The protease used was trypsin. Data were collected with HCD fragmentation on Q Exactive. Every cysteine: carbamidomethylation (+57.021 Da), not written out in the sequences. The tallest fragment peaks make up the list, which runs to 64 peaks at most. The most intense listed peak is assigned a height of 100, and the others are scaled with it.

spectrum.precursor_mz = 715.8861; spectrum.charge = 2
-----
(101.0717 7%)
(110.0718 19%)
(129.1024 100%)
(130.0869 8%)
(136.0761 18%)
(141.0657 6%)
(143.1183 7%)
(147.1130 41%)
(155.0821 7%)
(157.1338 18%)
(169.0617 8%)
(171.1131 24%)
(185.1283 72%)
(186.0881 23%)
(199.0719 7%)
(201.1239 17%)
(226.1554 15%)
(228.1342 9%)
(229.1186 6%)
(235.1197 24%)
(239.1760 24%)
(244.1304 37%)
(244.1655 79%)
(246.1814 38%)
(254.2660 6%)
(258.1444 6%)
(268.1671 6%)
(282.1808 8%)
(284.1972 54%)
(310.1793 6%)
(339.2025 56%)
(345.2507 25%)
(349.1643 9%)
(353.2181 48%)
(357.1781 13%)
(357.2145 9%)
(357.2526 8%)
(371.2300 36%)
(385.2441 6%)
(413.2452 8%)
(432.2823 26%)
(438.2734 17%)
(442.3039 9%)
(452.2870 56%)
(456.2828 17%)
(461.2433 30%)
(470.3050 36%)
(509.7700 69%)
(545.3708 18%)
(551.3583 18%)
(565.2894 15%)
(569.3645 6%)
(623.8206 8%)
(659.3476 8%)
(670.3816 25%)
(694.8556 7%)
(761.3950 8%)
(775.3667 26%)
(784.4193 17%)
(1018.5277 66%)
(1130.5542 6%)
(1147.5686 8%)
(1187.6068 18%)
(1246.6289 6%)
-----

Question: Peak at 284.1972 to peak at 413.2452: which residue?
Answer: The gap is 129.0480, which matches glutamate (E), residue mass 129.0426.

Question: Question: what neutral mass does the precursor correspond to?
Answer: 1429.758 Da, from (m/z − 1.00728) × 2.

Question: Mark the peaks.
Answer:
y1 +K: 147.1130
y2 +P: 244.1655
y3 +L: 357.2526
y6 +PSE: 670.3816
y7 +N: 784.4193
y8++ +H: 461.2433
y9 +P: 1018.5277
y9++: 509.7700
y10 +E: 1147.5686
y11 +V: 1246.6289
y11++: 623.8206
y12++ +A: 659.3476
b2 +IA: 185.1283
b3 +V: 284.1972
b4 +E: 413.2452
b7 +PHN: 761.3950
b11: 1187.6068
y1-H2O: 129.1024
y1-NH3: 130.0869
y2-H2O: 226.1554
y10-NH3: 1130.5542
y10-H2O++: 565.2894
a2: 157.1338
a4: 385.2441
internal AV-CO: 143.1183
internal AV: 171.1131
internal VE-CO: 201.1239
internal VE: 229.1186
internal PH: 235.1197
internal PHN: 349.1643
imm H: 110.0718

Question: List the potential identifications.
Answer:
1. IAVEPHNPSELPK: 0.99